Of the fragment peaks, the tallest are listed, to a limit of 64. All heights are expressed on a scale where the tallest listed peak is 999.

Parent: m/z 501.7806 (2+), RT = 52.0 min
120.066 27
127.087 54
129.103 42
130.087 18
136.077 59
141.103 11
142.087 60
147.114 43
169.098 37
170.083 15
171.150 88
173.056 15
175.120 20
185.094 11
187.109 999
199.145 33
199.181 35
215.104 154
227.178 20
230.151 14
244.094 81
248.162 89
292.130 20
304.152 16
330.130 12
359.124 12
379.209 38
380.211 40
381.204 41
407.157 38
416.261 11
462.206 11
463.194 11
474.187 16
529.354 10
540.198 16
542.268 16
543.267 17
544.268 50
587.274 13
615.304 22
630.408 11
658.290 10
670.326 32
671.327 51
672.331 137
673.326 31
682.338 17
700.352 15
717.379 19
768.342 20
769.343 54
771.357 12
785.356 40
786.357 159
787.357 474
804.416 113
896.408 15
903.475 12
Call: VVSGAEAELK
Confidence: fairly high
Close rivals: none
Modified residues: none
Molecular formula: C43H75N11O16
Intensity explained: 11%
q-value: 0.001
Neutral mass: 1001.547 Da
Residues the ladder does not order: G4-L9
Annotation: {"y1-H2O": 129.103, "y1-NH3": 130.087, "y1": 147.114, "a2": 171.150, "b2": 199.145, "y7-NH3": 700.352, "y7": 717.379, "y8": 804.416, "y9": 903.475}
Looks chimeric with: DVDGAYMTK, 2+, precursor 500.23. Ions: b2 215.104, y2 248.162, b3 330.130, y4 542.268, y6 670.326, y7 785.356

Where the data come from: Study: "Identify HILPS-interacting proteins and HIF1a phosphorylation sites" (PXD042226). Taxon: Homo sapiens. Biotinylated RNA pull-downs run on SDS-PAGE, whole-lane gel slices excised; kinase reactions (PLK1, GST-HIF1a, cold ATP, 30°C 1 h) run on SDS-PAGE, GST-HIF1a bands excised; in-gel digestion, LC-MS/MS on Q Exactive. Sample details: material: RNA pull-down eluate; treatment: bait: biotinylated sense HILPS RNA. Proteolytic enzyme: trypsin. The fragmentation method was HCD, and the measurements were made on Q Exactive.